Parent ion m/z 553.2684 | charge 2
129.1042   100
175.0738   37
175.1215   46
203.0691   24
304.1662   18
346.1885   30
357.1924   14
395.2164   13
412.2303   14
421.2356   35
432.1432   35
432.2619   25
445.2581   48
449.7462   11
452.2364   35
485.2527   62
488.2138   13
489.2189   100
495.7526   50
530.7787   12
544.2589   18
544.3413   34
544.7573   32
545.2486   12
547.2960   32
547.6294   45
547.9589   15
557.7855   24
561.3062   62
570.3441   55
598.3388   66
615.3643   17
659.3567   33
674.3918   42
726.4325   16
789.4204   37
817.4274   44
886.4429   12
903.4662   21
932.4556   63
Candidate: DSNDIEKER (prob. 99%)
Theoretical neutral mass: 1104.5047 Da
Error: +15.8 ppm
Explained intensity: 36%
Bond coverage: 8 of 8
Protein: Large ribosomal subunit assembly factor BipA (typA, A0A2R8A0V0)
Position in protein: 46-54
Taxon: Carnobacterium divergens
Neutral mass: 1104.522 Da
Order not fixed by the main ion series: none
Interpreted peaks:
129.1042   100 n/a
175.0738   37 a2
175.1215   46 y1
203.0691   24 b2
304.1662   18 y2
346.1885   30 n/a
357.1924   14 n/a
395.2164   13 y6++
412.2303   14 n/a
421.2356   35 n/a
432.1432   35 b4
432.2619   25 y3
445.2581   48 n/a
449.7462   11 n/a
452.2364   35 y7++
485.2527   62 n/a
488.2138   13 n/a
489.2189   100 n/a
495.7526   50 y8++
530.7787   12 n/a
544.2589   18 precursor-H2O++
544.3413   34 n/a
544.7573   32 precursor-NH3++
545.2486   12 n/a
547.2960   32 n/a
547.6294   45 n/a
547.9589   15 n/a
557.7855   24 n/a
561.3062   62 y4
570.3441   55 n/a
598.3388   66 n/a
615.3643   17 n/a
659.3567   33 n/a
674.3918   42 y5
726.4325   16 n/a
789.4204   37 y6
817.4274   44 n/a
886.4429   12 y7-NH3
903.4662   21 y7
932.4556   63 n/a

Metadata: The sample: material: bacterial cells; medium: meat simulation medium; time: exponential growth phase. Proteins were proteolysed with trypsin. Instrument: Q Exactive HF-X, HCD.